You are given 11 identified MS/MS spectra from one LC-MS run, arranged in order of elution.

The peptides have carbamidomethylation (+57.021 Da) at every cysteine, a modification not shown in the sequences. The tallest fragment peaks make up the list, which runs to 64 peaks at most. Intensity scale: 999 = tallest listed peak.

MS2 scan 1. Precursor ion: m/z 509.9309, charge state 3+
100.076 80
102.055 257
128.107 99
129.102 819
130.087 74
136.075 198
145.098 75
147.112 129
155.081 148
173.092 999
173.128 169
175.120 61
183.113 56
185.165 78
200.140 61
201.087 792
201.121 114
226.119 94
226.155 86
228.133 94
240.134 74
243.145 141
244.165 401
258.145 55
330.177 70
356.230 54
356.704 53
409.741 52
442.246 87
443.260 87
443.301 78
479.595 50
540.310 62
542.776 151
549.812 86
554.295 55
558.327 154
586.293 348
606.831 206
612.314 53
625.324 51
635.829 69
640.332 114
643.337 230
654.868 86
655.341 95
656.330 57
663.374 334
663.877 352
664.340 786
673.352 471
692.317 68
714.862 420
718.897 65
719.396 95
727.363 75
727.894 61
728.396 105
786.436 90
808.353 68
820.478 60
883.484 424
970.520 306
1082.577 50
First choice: VTGVSPEQVDNARR, probability 90%
Modifications: none; Calculated monoisotopic mass: 1526.7801 Da; Precursor error: -6.0 ppm; Precursor neutral mass: 1526.771 Da; Order taken from the database: P6-R13
Fragment matches: 175.120 (y1 +R); 542.776 (y9^2); 586.293 (y10^2 +S); 635.829 (y11^2 +V); 664.340 (y12^2 +G); 714.862 (y13^2 +T); 201.121 (b2 +VT); 258.145 (b3 +G); 655.341 (y12-H2O^2); 183.113 (b2-H2O); 240.134 (b3-H2O); 173.128 (a2); 102.055 (imm E)
Probably mixed in: AELNKSPLDDAKPK (3+, m/z 509.28): 147.112 (y1); 201.087 (b2); 244.165 (y2); 558.327 (y5); 643.337 (b6); 673.352 (y6); 786.436 (y7); 883.484 (y8); 970.520 (y9)

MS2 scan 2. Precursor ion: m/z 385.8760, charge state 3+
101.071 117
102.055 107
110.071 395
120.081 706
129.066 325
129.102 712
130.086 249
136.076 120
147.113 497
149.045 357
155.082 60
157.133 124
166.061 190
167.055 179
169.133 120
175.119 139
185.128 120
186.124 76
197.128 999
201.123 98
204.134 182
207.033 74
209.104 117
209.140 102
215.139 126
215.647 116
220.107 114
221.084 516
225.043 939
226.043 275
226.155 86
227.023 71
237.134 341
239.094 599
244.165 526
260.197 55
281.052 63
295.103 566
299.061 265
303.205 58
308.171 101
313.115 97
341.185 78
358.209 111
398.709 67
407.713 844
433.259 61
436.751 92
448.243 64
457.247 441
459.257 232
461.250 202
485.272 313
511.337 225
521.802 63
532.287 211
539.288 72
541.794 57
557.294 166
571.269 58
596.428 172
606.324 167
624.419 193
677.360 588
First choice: EIVHAFTNPK, probability 99%
Modifications: none; Calculated monoisotopic mass: 1154.6084 Da; Precursor error: -1.9 ppm; Precursor neutral mass: 1154.606 Da; Order taken from the database: E1-I2
Fragment matches: 147.113 (y1 +K); 244.165 (y2 +P); 358.209 (y3 +N); 459.257 (y4 +T); 606.324 (y5 +F); 677.360 (y6 +A); 407.713 (y7^2 +H); 457.247 (y8^2 +V); 129.102 (y1-H2O); 130.086 (y1-NH3); 226.155 (y2-H2O); 341.185 (y3-NH3); 398.709 (y7-H2O^2); 448.243 (y8-H2O^2); 461.250 (b4-H2O); 532.287 (b5-H2O); 102.055 (a1); 215.139 (a2); 308.171 (internal-VHA); 110.071 (imm H); 120.081 (imm F)

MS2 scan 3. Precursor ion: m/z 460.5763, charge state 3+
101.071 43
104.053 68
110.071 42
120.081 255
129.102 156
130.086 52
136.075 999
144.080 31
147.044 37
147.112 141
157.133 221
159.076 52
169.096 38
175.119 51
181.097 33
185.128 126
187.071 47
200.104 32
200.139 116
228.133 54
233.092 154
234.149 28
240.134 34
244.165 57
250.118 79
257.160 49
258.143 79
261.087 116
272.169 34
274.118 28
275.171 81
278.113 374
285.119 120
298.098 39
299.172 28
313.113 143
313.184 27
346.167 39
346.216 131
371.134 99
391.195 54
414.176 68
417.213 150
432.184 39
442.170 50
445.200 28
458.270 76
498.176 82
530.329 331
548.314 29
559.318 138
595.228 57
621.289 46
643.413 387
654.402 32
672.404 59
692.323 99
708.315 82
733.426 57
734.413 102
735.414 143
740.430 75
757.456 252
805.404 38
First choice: CHAEPILTSVPR, probability 90%
Modifications: only the fixed ones; Calculated monoisotopic mass: 1378.7027 Da; Precursor error: +3.1 ppm; Precursor neutral mass: 1378.707 Da; Order taken from the database: C1-H2, A3-E4, S9-V10
Fragment matches: 175.119 (y1 +R); 272.169 (y2 +P); 458.270 (y4 +SV); 559.318 (y5 +T); 672.404 (y6 +L); 298.098 (b2 +CH); 498.176 (b4 +AE); 595.228 (b5 +P); 708.315 (b6 +I); 110.071 (imm H)

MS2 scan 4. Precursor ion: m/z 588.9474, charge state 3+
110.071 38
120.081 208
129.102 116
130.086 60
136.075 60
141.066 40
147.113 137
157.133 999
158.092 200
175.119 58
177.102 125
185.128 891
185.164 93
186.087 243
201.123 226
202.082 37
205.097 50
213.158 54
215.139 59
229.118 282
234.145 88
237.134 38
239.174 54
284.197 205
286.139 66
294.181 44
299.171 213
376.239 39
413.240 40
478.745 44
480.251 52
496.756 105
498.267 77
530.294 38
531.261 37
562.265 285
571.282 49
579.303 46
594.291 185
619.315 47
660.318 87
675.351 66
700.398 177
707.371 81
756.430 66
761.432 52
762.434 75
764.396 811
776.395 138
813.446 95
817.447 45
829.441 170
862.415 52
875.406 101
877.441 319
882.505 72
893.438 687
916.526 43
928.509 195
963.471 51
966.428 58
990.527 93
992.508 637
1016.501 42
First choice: GFSNETIENIHNAYR, probability 90%
Modifications: none; Calculated monoisotopic mass: 1763.8227 Da; Precursor error: -1.3 ppm; Precursor neutral mass: 1763.820 Da; Order taken from the database: G1-F2, S3-I7, E8-I10, H11-Y14
Fragment matches: 175.119 (y1 +R); 660.318 (y5); 1016.501 (y8 +ENI); 205.097 (b2 +GF); 158.092 (y1-NH3); 177.102 (a2); 110.071 (imm H); 120.081 (imm F); 136.075 (imm Y)
Probably mixed in: AIVEGINM(ox)VSK (2+, m/z 588.82): 147.113 (y1); 185.128 (b2); 234.145 (y2); 284.197 (b3); 413.240 (b4); 480.251 (y4); 594.291 (y5); 707.371 (y6); 764.396 (y7); 893.438 (y8); 992.508 (y9)

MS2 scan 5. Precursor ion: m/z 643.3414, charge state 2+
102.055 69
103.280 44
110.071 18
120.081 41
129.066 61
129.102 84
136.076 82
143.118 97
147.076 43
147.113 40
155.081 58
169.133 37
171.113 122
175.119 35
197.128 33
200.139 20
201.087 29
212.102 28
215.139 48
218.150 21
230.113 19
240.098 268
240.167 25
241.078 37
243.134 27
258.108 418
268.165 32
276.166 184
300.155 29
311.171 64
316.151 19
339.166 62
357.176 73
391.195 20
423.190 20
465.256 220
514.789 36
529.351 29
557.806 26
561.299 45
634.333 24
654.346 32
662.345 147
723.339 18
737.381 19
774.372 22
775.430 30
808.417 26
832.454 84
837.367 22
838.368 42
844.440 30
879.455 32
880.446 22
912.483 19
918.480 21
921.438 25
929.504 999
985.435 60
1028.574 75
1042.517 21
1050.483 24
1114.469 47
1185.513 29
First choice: EQVPGITGIDTR, probability 99%
Modifications: none; Calculated monoisotopic mass: 1284.6674 Da; Precursor error: +0.7 ppm; Precursor neutral mass: 1284.668 Da; Order taken from the database: E1-Q2, G8-I9
Fragment matches: 175.119 (y1 +R); 276.166 (y2 +T); 391.195 (y3 +D); 561.299 (y5 +GI); 662.345 (y6 +T); 775.430 (y7 +I); 832.454 (y8 +G); 929.504 (y9 +P); 465.256 (y9^2); 1028.574 (y10 +V); 514.789 (y10^2); 258.108 (b2 +EQ); 357.176 (b3 +V); 912.483 (y9-NH3); 240.098 (b2-H2O); 339.166 (b3-H2O); 102.055 (a1); 230.113 (a2); 634.333 (prec-H2O^2); 143.118 (internal-GI-CO); 155.081 (internal-PG); 169.133 (internal-VP-CO); 171.113 (internal-GI); 197.128 (internal-VP); 215.139 (internal-IT); 268.165 (internal-PGI)

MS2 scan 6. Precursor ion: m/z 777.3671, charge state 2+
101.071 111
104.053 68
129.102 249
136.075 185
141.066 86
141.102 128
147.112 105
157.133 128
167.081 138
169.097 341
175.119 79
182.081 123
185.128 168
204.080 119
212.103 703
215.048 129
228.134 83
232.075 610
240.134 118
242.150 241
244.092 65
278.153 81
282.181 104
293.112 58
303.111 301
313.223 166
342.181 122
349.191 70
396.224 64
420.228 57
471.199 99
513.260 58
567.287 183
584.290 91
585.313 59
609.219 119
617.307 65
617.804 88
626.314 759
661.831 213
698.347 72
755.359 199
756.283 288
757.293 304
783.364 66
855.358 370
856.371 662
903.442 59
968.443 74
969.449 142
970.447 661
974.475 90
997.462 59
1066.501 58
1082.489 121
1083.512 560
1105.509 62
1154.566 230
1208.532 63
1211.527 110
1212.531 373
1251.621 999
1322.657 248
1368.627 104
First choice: ACAPAINTGMFAAMK, probability 99%
Modifications: only the fixed ones; Calculated monoisotopic mass: 1552.7200 Da; Precursor error: -0.2 ppm; Precursor neutral mass: 1552.720 Da; Order taken from the database: A1-C2, N7-T8, G9-F11
Fragment matches: 147.112 (y1 +K); 278.153 (y2 +M); 349.191 (y3 +A); 420.228 (y4 +A); 755.359 (y7 +GMF); 970.447 (y9 +NT); 1154.566 (y11 +AI); 1251.621 (y12 +P); 626.314 (y12^2); 1322.657 (y13 +A); 661.831 (y13^2); 232.075 (b2 +AC); 303.111 (b3 +A); 471.199 (b5 +PA); 584.290 (b6 +I); 129.102 (y1-H2O); 1066.501 (y10-NH3); 617.307 (y12-H2O^2); 617.804 (y12-NH3^2); 204.080 (a2); 141.102 (internal-AP-CO); 169.097 (internal-AP); 228.134 (internal-IN); 240.134 (internal-APA); 282.181 (internal-PAI); 396.224 (internal-PAIN); 104.053 (imm M)
Probably mixed in: LAGVENIVFCCNR (2+, m/z 776.37): 175.119 (y1); 185.128 (b2); 242.150 (b3); 609.219 (y4); 855.358 (y6); 968.443 (y7); 1082.489 (y8); 1211.527 (y9)

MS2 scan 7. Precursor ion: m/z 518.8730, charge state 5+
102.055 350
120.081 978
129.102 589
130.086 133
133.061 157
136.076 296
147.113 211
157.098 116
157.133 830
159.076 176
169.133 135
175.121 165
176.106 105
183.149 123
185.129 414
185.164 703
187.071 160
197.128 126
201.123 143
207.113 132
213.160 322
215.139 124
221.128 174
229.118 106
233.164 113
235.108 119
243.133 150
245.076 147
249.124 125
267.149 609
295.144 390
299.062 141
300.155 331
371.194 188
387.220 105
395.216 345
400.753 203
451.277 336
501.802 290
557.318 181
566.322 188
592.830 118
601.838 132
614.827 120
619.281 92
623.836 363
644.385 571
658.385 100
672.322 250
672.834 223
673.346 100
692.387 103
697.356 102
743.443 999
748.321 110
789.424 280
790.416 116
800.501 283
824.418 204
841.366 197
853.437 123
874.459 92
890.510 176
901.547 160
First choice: ALDALEGFKGDNIDETTGVDIIKR, probability 90%
Modifications: none; Calculated monoisotopic mass: 2589.3286 Da; Precursor error: +0.0 ppm; Source protein: Chaperonin GroEL (groL, A0A414L7M1); Protein's organism: Bacteroides intestinalis; Precursor neutral mass: 2589.329 Da; Order taken from the database: A1-L2, L5-I13, G18-K23
Fragment matches: 175.121 (y1 +R); 800.501 (y7); 400.753 (y7^2); 901.547 (y8 +T); 451.277 (y8^2); 501.802 (y9^2 +T); 566.322 (y10^2 +E); 623.836 (y11^2 +D); 185.129 (b2 +AL); 300.155 (b3 +D); 371.194 (b4 +A); 557.318 (y10-H2O^2); 614.827 (y11-H2O^2); 157.133 (a2); 102.055 (imm E); 120.081 (imm F)

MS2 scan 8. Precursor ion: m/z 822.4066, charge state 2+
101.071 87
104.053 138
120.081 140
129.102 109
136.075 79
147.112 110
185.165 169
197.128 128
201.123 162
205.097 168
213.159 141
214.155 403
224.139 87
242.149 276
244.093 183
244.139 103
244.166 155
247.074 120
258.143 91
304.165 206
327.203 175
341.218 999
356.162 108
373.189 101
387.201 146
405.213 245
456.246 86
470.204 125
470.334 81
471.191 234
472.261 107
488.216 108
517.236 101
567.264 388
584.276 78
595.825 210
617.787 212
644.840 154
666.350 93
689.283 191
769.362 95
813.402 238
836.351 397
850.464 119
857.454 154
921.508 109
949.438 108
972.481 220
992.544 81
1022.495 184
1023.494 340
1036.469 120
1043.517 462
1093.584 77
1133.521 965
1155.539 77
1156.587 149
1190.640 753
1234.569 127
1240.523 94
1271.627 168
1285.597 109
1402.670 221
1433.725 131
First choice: QLMDIADTGNIMPPK, probability 99%
Modifications: none; Calculated monoisotopic mass: 1642.8059 Da; Precursor error: -4.4 ppm; Precursor neutral mass: 1642.799 Da; Order taken from the database: Q1-L2, T8-I11
Fragment matches: 147.112 (y1 +K); 244.166 (y2 +P); 341.218 (y3 +P); 472.261 (y4 +M); 857.454 (y8); 972.481 (y9 +D); 1043.517 (y10 +A); 1271.627 (y12 +DI); 1402.670 (y13 +M); 242.149 (b2 +QL); 373.189 (b3 +M); 488.216 (b4 +D); 129.102 (y1-H2O); 224.139 (b2-H2O); 356.162 (b3-NH3); 470.204 (b4-H2O); 471.191 (b4-NH3); 584.276 (b5-NH3); 1155.539 (b11-NH3); 1285.597 (b12-H2O); 101.071 (a1); 214.155 (a2); 813.402 (prec-H2O^2); 247.074 (internal-MD); 104.053 (imm M)

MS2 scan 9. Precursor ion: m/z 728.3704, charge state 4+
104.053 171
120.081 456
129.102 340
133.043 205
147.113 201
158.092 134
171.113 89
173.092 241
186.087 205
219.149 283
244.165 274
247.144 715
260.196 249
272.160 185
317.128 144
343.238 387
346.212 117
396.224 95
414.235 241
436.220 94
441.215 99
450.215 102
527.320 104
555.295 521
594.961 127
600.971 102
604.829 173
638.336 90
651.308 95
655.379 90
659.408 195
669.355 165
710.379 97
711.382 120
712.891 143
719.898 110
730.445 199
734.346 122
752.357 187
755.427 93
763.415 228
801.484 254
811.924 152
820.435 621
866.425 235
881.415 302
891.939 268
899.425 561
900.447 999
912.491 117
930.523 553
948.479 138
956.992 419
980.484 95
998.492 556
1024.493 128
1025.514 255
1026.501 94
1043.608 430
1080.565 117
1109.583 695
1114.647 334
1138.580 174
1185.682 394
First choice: EGIHDVTFVLCNTDNQALKESPVPVK, probability 90%
Modifications: only the fixed ones; Calculated monoisotopic mass: 2909.4593 Da; Precursor error: -2.3 ppm; Source protein: Cell division protein FtsZ (ftsZ, A0A412YLW5); Protein's organism: Bacteroides intestinalis; Precursor neutral mass: 2909.452 Da; Order taken from the database: E1-V6, N15-K19, E20-V23, P24-V25
Fragment matches: 147.113 (y1 +K); 343.238 (y3 +PV); 755.427 (y7); 655.379 (y12^2); 712.891 (y13^2 +D); 763.415 (y14^2 +T); 820.435 (y15^2 +N); 900.447 (y16^2 +C); 956.992 (y17^2 +L); 638.336 (y17^3); 651.308 (b6); 752.357 (b7 +T); 899.425 (b8 +F); 450.215 (b8^2); 998.492 (b9 +V); 129.102 (y1-H2O); 811.924 (y15-NH3^2); 891.939 (y16-NH3^2); 948.479 (y17-NH3^2); 734.346 (b7-H2O); 881.415 (b8-H2O); 441.215 (b8-H2O^2); 980.484 (b9-H2O); 272.160 (a3); 171.113 (internal-GI); 219.149 (internal-FV-CO); 247.144 (internal-FV); 120.081 (imm F); 133.043 (imm C(cam))
Probably mixed in: TAVAAIEAAGGSVVKL (2+, m/z 728.92): 173.092 (b2); 260.196 (y2); 414.235 (b5); 527.320 (b6); 659.408 (y7); 730.445 (y8); 801.484 (y9); 930.523 (y10); 1043.608 (y11); 1114.647 (y12); 1185.682 (y13)

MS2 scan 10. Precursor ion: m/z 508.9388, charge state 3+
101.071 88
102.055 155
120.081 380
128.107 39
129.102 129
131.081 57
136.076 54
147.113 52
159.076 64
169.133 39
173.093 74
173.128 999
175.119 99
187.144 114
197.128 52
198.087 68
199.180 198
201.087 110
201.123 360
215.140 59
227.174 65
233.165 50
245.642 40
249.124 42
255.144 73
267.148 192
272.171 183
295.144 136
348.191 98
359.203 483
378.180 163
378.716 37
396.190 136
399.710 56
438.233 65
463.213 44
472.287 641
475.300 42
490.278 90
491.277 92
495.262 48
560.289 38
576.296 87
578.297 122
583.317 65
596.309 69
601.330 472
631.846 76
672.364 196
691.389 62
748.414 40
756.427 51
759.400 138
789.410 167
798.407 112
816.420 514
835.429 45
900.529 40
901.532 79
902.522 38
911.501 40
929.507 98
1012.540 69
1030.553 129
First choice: TVFFTIGSAELSPR, probability 99%
Modifications: none; Calculated monoisotopic mass: 1523.7984 Da; Precursor error: -2.5 ppm; Precursor neutral mass: 1523.795 Da; Order taken from the database: T1-V2
Fragment matches: 175.119 (y1 +R); 272.171 (y2 +P); 359.203 (y3 +S); 472.287 (y4 +L); 601.330 (y5 +E); 672.364 (y6 +A); 759.400 (y7 +S); 816.420 (y8 +G); 929.507 (y9 +I); 1030.553 (y10 +T); 201.123 (b2 +TV); 348.191 (b3 +F); 495.262 (b4 +F); 596.309 (b5 +T); 255.144 (y2-NH3); 583.317 (y5-H2O); 798.407 (y8-H2O); 399.710 (y8-H2O^2); 911.501 (y9-H2O); 1012.540 (y10-H2O); 578.297 (b5-H2O); 835.429 (b8-H2O); 173.128 (a2); 131.081 (internal-SA-CO); 159.076 (internal-SA); 173.093 (internal-AE-CO); 187.144 (internal-TI-CO); 197.128 (internal-TI-H2O); 201.087 (internal-AE); 215.140 (internal-TI); 249.124 (internal-FT); 267.148 (internal-FF-CO); 295.144 (internal-FF); 378.180 (internal-FFT-H2O); 396.190 (internal-FFT); 102.055 (imm E); 120.081 (imm F)

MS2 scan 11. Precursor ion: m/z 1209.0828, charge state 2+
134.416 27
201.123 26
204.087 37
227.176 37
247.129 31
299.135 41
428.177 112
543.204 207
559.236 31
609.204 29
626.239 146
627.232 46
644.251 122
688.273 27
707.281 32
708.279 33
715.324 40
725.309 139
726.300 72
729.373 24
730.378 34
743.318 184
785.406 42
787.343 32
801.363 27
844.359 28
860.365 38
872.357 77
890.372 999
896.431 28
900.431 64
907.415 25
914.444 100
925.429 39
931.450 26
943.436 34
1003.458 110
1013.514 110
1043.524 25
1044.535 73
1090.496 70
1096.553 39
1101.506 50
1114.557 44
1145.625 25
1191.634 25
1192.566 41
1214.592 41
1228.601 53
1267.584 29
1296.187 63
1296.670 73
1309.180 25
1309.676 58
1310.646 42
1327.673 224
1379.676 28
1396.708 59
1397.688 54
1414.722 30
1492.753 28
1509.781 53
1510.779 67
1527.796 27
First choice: IILQDSDEVTNVSLPSNEDTVE, probability 90%
Modifications: none; Calculated monoisotopic mass: 2416.1493 Da; Precursor error: +0.7 ppm; Source protein: DUF262 domain-containing protein (DWX27_07565, A0AAQ0RTE5); Protein's organism: Bacteroides intestinalis; Precursor neutral mass: 2416.151 Da; Order taken from the database: L3-D7, P15-T20, V21-E22
Fragment matches: 247.129 (y2 +VE); 890.372 (y8); 1003.458 (y9 +L); 1090.496 (y10 +S); 227.176 (b2 +II); 785.406 (b7); 914.444 (b8 +E); 1013.514 (b9 +V); 1114.557 (b10 +T); 1228.601 (b11 +N); 1327.673 (b12 +V); 1414.722 (b13 +S); 1527.796 (b14 +L); 688.273 (y6-H2O); 872.357 (y8-H2O); 896.431 (b8-H2O); 1096.553 (b10-H2O); 1309.676 (b12-H2O); 1310.646 (b12-NH3); 1396.708 (b13-H2O); 1397.688 (b13-NH3); 1509.781 (b14-H2O); 1510.779 (b14-NH3); 201.123 (internal-VT); 299.135 (internal-PSN); 428.177 (internal-PSNE); 543.204 (internal-PSNED); 644.251 (internal-PSNEDT)

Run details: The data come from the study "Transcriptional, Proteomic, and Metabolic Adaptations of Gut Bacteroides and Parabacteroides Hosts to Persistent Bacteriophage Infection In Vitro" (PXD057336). Digestion of the proteins employed trypsin. The spectra come from Orbitrap Exploris 480, and fragmentation was by HCD.